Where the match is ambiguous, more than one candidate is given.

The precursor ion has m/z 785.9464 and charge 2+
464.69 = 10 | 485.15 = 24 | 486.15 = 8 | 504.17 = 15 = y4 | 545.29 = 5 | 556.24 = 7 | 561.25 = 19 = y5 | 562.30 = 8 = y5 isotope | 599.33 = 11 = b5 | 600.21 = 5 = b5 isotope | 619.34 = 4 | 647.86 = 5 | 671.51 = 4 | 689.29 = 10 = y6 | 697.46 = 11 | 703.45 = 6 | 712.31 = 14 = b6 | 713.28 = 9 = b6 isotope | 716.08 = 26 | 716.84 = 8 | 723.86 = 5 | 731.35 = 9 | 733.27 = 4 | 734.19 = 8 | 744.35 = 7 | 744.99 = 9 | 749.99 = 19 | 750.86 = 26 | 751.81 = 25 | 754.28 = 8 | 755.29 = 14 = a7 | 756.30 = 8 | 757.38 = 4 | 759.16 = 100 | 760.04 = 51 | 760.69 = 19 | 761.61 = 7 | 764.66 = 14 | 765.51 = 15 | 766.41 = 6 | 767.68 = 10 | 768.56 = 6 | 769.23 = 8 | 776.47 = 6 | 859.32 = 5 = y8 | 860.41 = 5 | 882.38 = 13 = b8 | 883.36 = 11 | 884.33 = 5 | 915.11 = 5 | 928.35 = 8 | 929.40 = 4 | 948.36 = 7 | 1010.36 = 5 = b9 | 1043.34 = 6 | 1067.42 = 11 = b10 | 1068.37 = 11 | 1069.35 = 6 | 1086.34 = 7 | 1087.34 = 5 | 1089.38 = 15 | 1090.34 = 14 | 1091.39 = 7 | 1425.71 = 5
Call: [Carbamidomethyl]-VEIEAIAVQGPFIK, probability 0.35

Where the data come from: The sample: material: liver. Proteolysis: trypsin. Fragmentation type: CID. Fragment m/z values are accurate only to about 0.5.